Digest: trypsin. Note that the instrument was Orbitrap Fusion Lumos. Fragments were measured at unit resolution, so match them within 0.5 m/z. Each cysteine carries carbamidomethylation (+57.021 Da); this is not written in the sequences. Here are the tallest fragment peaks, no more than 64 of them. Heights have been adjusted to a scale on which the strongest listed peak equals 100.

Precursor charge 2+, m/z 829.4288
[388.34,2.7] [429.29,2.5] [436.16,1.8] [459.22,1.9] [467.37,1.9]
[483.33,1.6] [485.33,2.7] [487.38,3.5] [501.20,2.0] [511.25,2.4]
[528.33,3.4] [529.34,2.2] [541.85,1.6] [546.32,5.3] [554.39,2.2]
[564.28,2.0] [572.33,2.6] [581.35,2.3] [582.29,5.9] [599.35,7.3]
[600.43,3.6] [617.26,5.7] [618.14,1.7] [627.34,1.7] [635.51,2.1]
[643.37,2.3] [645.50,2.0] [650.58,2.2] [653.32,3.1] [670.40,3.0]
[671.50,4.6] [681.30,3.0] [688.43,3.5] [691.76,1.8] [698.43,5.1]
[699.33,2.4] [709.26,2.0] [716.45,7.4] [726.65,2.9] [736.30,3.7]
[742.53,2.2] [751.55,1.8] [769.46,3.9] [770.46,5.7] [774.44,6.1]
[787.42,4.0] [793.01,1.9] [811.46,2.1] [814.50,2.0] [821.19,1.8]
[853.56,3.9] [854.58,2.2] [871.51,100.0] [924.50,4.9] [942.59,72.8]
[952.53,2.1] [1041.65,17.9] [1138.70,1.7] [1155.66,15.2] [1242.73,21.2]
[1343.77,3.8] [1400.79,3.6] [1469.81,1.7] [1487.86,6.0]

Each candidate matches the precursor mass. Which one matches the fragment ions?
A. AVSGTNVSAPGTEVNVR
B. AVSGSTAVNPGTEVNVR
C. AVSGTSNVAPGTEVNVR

C, i.e. AVSGTSNVAPGTEVNVR.

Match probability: 99%
Identified fragments: 487.38: y4; 774.44: y7; 871.51: y8; 942.59: y9; 1041.65: y10; 1155.66: y11; 1242.73: y12; 1343.77: y13; 1400.79: y14; 1487.86: y15; 617.26: b7; 716.45: b8; 787.42: b9; 853.56: y8-18; 1469.81: y15-18; 485.33: b6-18; 698.43: b8-18; 769.46: b9-18; 770.46: b9-17; 688.43: a8; 618.14: b7 isotope